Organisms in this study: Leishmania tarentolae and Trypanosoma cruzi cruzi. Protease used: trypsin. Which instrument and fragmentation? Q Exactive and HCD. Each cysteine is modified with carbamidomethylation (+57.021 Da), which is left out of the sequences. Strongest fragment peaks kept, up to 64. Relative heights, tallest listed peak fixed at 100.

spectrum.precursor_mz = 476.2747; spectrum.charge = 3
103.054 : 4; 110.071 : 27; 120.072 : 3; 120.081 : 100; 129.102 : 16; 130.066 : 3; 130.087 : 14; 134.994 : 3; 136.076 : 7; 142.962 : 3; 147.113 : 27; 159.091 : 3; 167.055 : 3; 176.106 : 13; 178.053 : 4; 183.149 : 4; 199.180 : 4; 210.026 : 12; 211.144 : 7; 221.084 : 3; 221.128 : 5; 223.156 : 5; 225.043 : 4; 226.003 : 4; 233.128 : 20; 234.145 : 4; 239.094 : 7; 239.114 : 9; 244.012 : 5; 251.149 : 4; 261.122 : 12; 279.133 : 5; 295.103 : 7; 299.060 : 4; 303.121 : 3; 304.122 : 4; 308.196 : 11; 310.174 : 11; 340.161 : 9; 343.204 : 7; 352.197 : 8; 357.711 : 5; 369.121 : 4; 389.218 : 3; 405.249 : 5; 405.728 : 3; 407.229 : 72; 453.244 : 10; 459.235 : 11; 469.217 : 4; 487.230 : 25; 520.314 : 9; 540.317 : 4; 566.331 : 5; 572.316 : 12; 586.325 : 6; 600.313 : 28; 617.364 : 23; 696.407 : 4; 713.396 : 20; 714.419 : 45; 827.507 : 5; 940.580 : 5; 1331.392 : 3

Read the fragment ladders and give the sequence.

The 3+ precursor at m/z 476.2747 corresponds to a neutral mass of 1425.802 Da.

y series, C-terminal end first, starting from the mass of water plus a proton (19.018):
y1 147.113: +128.095 = K
y2 310.174: +163.061 = Y
y3 407.229: +97.055 = P
y4 520.314: +113.085 = L/I
y5 617.364: +97.050 = P
y6 714.419: +97.055 = P
y7 827.507: +113.088 = L/I
y8 940.580: +113.073 = L/I
Subtracting the last y ion from MH+: 486.23 = a stretch of undetermined residues

b series, read from the N-terminus, beginning at a proton (1.007):
b(n) 487.230: +486.223 = a stretch of undetermined residues
b(n) 600.313: +113.083 = L/I
b(n) 713.396: +113.083 = L/I

The steps fix <486.223>LLPPLPYK, where a mass stands for residues that they leave open. L stands for leucine or isoleucine, which have the same mass.

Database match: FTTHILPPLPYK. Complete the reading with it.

FTTH accounts for the 486.223 gap (calc. 486.223).
Peptide mass: 1425.802 Da (calculated).

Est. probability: 99%
What each peak is: immonium H (110.071), immonium F (120.081), y1-H2O (129.102), y1-NH3 (130.087), immonium Y (136.076), y1 (147.113), LP-CO internal (183.149), LP internal (211.144), a2 (221.128), HI-CO internal (223.156), PY-CO internal (233.128), TH internal (239.114), HI internal (251.149), PY internal (261.122), LPP internal (308.196), y2 (310.174), TTH internal (340.161), THI internal (352.197), y6^2 (357.711), y3-H2O (389.218), PPLP internal (405.249), b7^2 (405.728), y3 (407.229), TTHI internal (453.244), a4 (459.235), b4-H2O (469.217), b4 (487.230), y4 (520.314), a5 (572.316), b5 (600.313), y5 (617.364), b6 (713.396), y6 (714.419), y7 (827.507), y8 (940.580)